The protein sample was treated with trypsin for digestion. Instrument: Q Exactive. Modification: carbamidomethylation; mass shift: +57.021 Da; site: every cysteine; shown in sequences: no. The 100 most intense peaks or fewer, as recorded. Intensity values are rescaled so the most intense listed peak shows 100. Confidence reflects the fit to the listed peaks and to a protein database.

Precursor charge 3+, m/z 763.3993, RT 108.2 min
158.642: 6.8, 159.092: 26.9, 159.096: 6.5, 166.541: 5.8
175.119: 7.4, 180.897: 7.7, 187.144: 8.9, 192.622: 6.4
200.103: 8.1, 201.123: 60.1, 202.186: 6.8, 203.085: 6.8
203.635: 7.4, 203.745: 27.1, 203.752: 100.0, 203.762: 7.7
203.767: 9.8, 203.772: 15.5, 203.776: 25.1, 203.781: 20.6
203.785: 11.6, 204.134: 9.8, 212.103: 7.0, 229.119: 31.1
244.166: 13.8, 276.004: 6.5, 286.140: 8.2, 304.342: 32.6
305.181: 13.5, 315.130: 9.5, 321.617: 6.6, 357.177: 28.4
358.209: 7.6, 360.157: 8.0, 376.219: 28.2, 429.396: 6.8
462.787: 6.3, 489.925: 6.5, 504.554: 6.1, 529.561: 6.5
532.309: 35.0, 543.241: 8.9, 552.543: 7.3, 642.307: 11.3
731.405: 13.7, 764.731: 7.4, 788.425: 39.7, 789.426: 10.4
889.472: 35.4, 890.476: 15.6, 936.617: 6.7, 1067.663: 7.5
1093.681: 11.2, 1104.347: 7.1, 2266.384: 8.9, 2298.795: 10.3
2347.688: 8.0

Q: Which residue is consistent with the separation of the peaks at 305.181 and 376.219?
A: That is a gap of 71.038, so it matches alanine (A) (residue mass 71.037).

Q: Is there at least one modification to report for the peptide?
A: None to report.

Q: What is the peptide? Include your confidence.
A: DLQADVILDMATLTGAQGVATGK
Confidence in the match: 99%

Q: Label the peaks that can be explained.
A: {"201.123": "a2", "204.134": "y2", "229.119": "b2", "286.140": "int ADV", "305.181": "y3", "315.130": "int QAD", "357.177": "b3", "358.209": "y4-18", "360.157": "int LDM", "376.219": "y4", "532.309": "y6", "543.241": "b5", "642.307": "b6", "731.405": "y8", "788.425": "y9", "789.426": "y9 13C", "889.472": "y10", "890.476": "y10 13C"}